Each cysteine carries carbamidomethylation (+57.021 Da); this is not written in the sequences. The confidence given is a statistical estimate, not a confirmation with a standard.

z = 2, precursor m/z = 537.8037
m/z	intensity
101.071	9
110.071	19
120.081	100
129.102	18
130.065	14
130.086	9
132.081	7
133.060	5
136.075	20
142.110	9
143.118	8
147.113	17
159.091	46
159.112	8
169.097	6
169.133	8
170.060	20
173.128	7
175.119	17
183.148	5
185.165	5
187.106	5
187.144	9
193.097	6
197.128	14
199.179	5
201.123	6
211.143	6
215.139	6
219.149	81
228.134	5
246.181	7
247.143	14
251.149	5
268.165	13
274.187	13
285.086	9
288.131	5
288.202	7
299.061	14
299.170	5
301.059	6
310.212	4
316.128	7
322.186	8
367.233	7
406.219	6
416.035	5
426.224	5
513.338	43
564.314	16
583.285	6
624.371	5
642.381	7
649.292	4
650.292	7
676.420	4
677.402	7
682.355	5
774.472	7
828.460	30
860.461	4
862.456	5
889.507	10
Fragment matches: 147.113 [y1] | 246.181 [y2] | 513.338 [y5] | 642.381 [y6] | 828.460 [y7] | 247.143 [b2] | 129.102 [y1-H2O] | 130.086 [y1-NH3] | 624.371 [y6-H2O] | 406.219 [y7-NH3++] | 219.149 [a2] | 169.097 [PA internal] | 268.165 [PAV internal] | 316.128 [WE internal] | 367.233 [PAVV internal] | 120.081 [immonium F] | 159.091 [immonium W]
Best match: FVWEPAVVK
Probability correct: 99%
Alternatives: none close
Mods: none
Error: +1.7 ppm
Explained intensity: 52%
Organism: Arabidopsis thaliana
Cleavage: one end was not made by the enzyme
Order taken from the database: F1-V2, P5-V7

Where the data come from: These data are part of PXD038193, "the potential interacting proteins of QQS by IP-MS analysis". The sample was obtained from Arabidopsis thaliana. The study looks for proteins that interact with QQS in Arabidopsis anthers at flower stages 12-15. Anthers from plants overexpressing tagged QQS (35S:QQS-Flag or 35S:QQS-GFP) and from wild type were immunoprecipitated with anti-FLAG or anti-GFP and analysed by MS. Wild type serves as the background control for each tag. Conditions of this sample: material: anthers; time: flower stage 12-15; genotype: QQS overexpression (35S:QQS-Flag); extract: anti-FLAG immunoprecipitation. Proteolysis was carried out with trypsin. Mass spectrometer LTQ, fragmentation HCD.